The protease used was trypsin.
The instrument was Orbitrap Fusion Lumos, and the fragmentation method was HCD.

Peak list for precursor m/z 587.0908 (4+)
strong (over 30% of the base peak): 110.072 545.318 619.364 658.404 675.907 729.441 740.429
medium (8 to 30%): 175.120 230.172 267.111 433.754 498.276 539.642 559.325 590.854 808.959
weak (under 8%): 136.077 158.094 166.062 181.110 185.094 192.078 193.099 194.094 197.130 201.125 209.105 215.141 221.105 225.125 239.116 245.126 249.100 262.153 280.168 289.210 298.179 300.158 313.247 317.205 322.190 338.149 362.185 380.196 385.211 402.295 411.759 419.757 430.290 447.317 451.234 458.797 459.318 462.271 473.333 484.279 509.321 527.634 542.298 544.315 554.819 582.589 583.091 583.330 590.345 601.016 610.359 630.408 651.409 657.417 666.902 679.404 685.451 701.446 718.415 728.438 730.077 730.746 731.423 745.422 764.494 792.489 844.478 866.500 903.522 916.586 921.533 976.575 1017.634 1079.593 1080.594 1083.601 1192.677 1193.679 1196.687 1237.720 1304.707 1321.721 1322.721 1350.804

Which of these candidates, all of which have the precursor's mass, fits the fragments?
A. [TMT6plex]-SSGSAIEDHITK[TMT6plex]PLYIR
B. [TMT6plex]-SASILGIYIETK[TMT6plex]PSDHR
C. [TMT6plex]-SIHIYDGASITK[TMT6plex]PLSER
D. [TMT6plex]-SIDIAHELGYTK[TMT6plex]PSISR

Option: D; peptide: [TMT6plex]-SIDIAHELGYTK[TMT6plex]PSISR.

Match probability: 99%
Explained peaks:
- y1, 175.120
- y2, 262.153
- y4, 462.271
- y5, 559.325
- y5^2, 280.168
- y6, 916.586
- y6^2, 458.797
- y7, 1017.634
- y7^2, 509.321
- y8^2, 590.854
- y9, 1237.720
- y9^2, 619.364
- y10, 1350.804
- y10^2, 675.907
- y11^2, 740.429
- y12^2, 808.959
- y12^3, 539.642
- y13^2, 844.478
- y14^3, 601.016
- b1, 317.205
- b2, 430.290
- b3, 545.318
- b4, 658.404
- b5, 729.441
- b6, 866.500
- b6^2, 433.754
- b7^2, 498.276
- b8^2, 554.819
- b9^2, 583.330
- y1-NH3, 158.094
- y2-NH3, 245.126
- y5-NH3, 542.298
- y9-H2O^2, 610.359
- y10-H2O^2, 666.902
- y11-H2O^2, 731.423
- a1, 289.210
- a2, 402.295
- a4, 630.408
- a5, 701.446
- precursor-H2O^4, 582.589
- internal AH-CO, 181.110
- internal PS, 185.094
- internal SI, 201.125
- internal AH, 209.105
- internal HE-CO, 239.116
- internal HE-H2O, 249.100
- internal HE, 267.111
- internal PSI, 298.179
- internal DIA, 300.158
- internal IAH, 322.190
- internal AHE, 338.149
- internal HEL-H2O, 362.185
- internal HEL, 380.196
- internal PSIS, 385.211
- internal IAHE, 451.234
- internal TK[TMT6plex], 459.318
- internal GYTK[TMT6plex], 679.404
- imm. H, 110.072
- imm. Y, 136.077
- tag ion, 230.172